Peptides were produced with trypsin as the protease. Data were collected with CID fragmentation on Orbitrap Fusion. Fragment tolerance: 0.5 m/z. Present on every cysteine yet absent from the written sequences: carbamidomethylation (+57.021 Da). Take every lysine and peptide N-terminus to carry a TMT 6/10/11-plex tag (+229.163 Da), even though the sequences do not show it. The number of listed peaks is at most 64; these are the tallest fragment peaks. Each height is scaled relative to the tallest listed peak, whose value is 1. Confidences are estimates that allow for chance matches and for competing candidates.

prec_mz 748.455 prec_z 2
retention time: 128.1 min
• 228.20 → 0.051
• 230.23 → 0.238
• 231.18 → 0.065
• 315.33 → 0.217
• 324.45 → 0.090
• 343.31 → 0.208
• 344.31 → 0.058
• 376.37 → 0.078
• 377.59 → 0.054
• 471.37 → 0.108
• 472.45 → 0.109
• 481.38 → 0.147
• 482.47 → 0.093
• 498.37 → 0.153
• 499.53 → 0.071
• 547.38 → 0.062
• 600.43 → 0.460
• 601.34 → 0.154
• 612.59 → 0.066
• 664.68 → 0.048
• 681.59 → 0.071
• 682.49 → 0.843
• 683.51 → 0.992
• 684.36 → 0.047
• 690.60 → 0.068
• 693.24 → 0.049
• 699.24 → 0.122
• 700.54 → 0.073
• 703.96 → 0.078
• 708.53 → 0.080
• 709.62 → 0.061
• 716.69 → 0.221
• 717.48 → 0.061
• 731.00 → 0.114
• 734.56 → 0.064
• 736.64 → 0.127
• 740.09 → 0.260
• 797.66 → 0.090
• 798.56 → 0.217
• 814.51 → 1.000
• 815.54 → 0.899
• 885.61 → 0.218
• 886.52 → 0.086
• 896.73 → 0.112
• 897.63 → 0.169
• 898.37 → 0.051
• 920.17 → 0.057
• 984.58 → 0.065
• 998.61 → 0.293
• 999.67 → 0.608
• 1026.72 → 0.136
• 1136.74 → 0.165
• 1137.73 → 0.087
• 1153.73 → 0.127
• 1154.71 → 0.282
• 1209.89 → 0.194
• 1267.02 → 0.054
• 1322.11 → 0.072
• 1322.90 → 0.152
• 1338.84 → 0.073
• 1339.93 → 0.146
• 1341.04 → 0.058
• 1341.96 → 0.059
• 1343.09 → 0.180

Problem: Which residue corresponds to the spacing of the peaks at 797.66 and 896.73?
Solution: The step is 99.07; valine (V) has residue mass 99.07 and matches it.

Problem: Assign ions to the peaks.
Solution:
498.37,y4+
682.49,y6+ +AL
797.66,y7+ +D
896.73,y8+ +V
1153.73,y10+ +QE
343.31,b1+ +I
471.37,b2+ +Q
600.43,b3+ +E
814.51,b5+ +VD
885.61,b6+ +A
998.61,b7+ +L
481.38,y4-NH3+
1136.74,y10-NH3+
681.59,b4-H2O+
315.33,a1+
601.34,b3+ iso1
886.52,b6+ iso1
1137.73,y10-NH3+ iso1

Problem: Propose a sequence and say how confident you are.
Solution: IQEVDALPILR (very high)

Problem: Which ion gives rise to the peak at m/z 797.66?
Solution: The annotation at m/z 797.66 is y7+, which stands for the last 7 residues (DALPILR), charge 1+.

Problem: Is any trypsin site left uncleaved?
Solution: None present.